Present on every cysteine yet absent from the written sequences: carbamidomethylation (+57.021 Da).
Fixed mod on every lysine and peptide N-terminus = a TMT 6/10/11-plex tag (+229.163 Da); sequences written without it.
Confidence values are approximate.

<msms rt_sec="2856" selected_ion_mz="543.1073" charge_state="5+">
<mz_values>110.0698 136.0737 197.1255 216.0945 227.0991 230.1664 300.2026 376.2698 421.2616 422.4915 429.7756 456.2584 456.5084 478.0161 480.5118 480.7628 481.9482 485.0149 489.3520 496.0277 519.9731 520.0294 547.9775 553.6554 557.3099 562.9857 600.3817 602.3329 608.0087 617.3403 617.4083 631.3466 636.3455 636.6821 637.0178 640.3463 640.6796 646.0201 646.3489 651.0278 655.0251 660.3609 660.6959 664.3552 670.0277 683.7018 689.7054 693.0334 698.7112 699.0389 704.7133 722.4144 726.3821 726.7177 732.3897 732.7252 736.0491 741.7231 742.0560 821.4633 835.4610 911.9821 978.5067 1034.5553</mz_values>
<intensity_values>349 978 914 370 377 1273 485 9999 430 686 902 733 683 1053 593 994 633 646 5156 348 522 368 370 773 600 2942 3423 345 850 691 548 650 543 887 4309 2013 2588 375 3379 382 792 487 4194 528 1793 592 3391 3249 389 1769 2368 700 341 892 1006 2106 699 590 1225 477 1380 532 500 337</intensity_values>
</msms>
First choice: KRDELGFRPEYSASQLK 99%
Modified residues: only the fixed ones
Formula: C113[13C]12H202N29[15N]3O34
Bond coverage: 9 of 16
Observed mass: 2710.500 Da
Residues whose order the peaks leave open: K1-D3, E4-P9
Matched peaks: imm(Y) 136.0737, int. SQ 216.0945, int. PE 227.0991, tag ion 230.1664, y1 376.2698, b3-17^2 421.2616, b3^2 429.7756, y2 489.3520, b9^3 519.9731, b10^3 562.9857, y3-17 600.3817, b11^3 617.3403, y3 617.4083, b12^3 646.3489, b13^3 670.0277, b14^3 699.0389, b8-17^2 722.4144, b15^3 741.7231, b15^3+i 742.0560, b10-17^2 835.4610

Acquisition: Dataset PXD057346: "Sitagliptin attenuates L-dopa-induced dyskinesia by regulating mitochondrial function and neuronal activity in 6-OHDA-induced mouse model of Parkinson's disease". Sample species: Mus musculus. Experimental condition: run type: fraction series; material: striatum; mixed conditions: vehicle + L-dopa and sitagliptin + L-dopa; fraction: fraction 11. Protein digestion was performed with trypsin. Mass spectrometer: Orbitrap Exploris 240. Fragmentation method: HCD.